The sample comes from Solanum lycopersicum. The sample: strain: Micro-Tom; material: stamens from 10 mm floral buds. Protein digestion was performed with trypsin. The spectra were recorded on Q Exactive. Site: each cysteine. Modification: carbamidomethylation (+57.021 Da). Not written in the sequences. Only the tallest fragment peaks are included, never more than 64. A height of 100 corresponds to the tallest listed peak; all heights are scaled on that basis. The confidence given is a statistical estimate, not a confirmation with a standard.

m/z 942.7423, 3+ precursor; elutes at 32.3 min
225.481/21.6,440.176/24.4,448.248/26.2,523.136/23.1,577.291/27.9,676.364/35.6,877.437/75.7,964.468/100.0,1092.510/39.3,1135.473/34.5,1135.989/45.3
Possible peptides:
1) VSGPSESDADKENSSEDQSSNVESVSR (fairly confident, 90%)
Modified residues: none
Chemical formula: C109H176N34O54
Calculated monoisotopic mass: 2825.2071 Da
Precursor mass error: -0.7 ppm
Share of listed intensity explained: 75%
Protein match: Protein NEOXANTHIN-DEFICIENT 1 (NXD1, K4DEY3)
Organism: Solanum lycopersicum
Precursor neutral mass: 2825.205 Da
Order taken from the database: V1-E6, S7-D17, S20-N21, S24-R27
What each peak is:
  448.248 y4
  577.291 y5
  676.364 y6
  877.437 y8
  964.468 y9
  1092.510 y10
  1135.473 y21^2